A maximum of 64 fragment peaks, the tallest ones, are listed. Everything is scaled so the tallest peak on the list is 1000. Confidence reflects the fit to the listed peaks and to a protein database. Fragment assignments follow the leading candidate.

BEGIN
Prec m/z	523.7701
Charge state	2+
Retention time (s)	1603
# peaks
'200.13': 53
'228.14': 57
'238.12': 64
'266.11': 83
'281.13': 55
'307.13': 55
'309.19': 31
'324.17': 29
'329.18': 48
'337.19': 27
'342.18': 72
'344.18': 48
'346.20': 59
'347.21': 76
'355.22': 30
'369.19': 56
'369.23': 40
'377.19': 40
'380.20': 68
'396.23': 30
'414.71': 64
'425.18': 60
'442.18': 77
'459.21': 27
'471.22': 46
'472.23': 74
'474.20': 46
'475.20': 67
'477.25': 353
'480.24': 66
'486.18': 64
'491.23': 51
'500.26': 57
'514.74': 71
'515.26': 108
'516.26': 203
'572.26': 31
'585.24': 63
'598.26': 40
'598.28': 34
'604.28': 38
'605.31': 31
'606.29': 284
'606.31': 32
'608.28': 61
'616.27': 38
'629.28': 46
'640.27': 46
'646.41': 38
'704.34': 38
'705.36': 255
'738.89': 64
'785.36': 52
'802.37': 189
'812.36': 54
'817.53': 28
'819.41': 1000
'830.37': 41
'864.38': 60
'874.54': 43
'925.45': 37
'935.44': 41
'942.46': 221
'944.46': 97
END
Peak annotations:
y7 819.41
y4 477.25
y5 606.29
y6 705.36
y7-NH3 802.37
precursor-NH3^2+ 515.26
b3 342.18
b2 228.14
b7-NH3 812.36
y3-NH3 329.18
y6-H2O^2+ 344.18
internal NVEM 474.20
b3-H2O 324.17
Possible identities:
1. NLNVEMQAK - 99%
Molecular formula: C43H75N13O15S
Theoretical neutral mass: 1045.5226 Da
Bonds covered: 4 of 8
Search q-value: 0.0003
Observed mass: 1045.526 Da

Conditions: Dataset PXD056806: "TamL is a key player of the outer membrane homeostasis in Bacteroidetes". The sample comes from Flavobacterium johnsoniae. The sample: medium: CYE medium. The proteins had been digested by trypsin. Spectrometer: timsTOF Pro.